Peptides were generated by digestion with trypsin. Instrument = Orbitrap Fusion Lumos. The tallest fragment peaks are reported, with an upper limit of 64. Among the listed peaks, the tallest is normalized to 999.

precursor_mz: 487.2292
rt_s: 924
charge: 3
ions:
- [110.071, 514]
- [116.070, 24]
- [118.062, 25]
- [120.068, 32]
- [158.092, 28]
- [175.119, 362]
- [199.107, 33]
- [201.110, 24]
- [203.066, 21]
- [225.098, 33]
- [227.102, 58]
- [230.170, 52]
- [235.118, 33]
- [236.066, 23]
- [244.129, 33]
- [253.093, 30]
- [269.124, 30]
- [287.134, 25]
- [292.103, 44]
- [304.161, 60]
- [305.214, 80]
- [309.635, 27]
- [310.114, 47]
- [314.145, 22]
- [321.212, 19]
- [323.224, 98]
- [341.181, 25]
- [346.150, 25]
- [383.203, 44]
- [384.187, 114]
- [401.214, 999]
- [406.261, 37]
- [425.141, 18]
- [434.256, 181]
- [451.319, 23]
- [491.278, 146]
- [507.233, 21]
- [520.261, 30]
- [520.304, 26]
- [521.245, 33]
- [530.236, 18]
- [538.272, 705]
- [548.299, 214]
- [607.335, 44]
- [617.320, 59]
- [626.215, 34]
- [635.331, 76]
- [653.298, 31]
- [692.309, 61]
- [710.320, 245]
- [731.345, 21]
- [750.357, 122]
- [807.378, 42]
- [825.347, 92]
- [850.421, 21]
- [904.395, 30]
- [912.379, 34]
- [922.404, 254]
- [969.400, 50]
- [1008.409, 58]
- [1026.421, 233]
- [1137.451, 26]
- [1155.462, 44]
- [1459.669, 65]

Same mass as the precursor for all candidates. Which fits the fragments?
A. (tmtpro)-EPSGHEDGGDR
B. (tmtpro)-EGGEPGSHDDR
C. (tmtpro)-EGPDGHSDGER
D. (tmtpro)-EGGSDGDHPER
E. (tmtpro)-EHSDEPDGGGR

D, (tmtpro)-EGGSDGDHPER.

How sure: 99%
Fragment assignments:
m/z 110.071: H immonium
m/z 158.092: y1-NH3
m/z 175.119: y1
m/z 199.107: int PE-CO
m/z 201.110: y3²⁺
m/z 203.066: int SD
m/z 225.098: int DH-CO
m/z 227.102: int PE
m/z 235.118: int HP
m/z 253.093: int DH
m/z 287.134: y2-NH3
m/z 304.161: y2
m/z 305.214: tag ion
m/z 310.114: int GDH
m/z 383.203: y3-H2O
m/z 384.187: y3-NH3
m/z 401.214: y3
m/z 406.261: a1
m/z 425.141: int DGDH
m/z 434.256: b1
m/z 491.278: b2
m/z 520.261: y4-H2O
m/z 520.304: a3
m/z 521.245: y4-NH3
m/z 530.236: b8²⁺
m/z 538.272: y4
m/z 548.299: b3
m/z 607.335: a4
m/z 617.320: b4-H2O
m/z 635.331: b4
m/z 653.298: y5
m/z 692.309: y6-H2O
m/z 710.320: y6
m/z 750.357: b5
m/z 807.378: b6
m/z 825.347: y7
m/z 904.395: b7-H2O
m/z 912.379: y8
m/z 922.404: b7
m/z 969.400: y9
m/z 1008.409: y10-H2O
m/z 1026.421: y10
m/z 1459.669: precursor